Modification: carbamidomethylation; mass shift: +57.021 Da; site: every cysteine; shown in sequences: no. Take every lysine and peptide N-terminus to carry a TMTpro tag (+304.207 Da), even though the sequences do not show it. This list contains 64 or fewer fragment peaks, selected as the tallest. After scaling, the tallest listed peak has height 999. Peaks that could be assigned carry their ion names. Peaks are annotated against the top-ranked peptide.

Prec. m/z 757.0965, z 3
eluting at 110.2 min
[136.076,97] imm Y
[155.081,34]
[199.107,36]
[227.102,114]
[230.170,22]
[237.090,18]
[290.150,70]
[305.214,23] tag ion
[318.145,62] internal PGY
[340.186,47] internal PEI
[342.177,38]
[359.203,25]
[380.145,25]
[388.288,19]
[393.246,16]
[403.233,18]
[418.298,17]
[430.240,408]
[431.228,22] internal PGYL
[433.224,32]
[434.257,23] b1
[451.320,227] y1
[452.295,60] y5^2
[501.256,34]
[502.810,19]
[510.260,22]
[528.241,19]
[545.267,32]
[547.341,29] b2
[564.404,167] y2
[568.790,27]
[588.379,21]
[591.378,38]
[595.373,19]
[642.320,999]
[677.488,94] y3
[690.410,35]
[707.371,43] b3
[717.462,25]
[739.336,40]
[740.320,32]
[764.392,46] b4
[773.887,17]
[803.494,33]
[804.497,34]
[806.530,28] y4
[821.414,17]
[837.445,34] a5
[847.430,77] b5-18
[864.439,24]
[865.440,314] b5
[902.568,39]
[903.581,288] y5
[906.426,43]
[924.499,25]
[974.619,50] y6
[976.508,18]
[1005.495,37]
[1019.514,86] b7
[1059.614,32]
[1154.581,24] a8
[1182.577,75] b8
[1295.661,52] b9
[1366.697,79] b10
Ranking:
  ELCGTPGYLAPEILK: 0.99
Calculated monoisotopic mass: 2268.2685 Da | Mass error: -0.4 ppm | Share of listed intensity explained: 44% | Cleavages seen: 13 of 14 | From protein: Phosphorylase b kinase gamma catalytic chain, liver/testis isoform (PHKG2, P15735) | Taxon: Homo sapiens | Measured neutral mass: 2268.268 Da | Order not fixed by the main ion series: P6-G7

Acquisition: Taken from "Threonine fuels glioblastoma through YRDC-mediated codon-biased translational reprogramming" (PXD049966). Sampled organism(s): Homo sapiens. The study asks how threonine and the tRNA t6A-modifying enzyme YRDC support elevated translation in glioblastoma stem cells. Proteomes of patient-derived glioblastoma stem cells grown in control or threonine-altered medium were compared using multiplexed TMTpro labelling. Experimental condition: strain: GSC456; material: glioblastoma stem cells; health: glioblastoma; fraction: 04. Protease used: trypsin. Note that the data were acquired on Orbitrap Fusion Lumos with HCD fragmentation.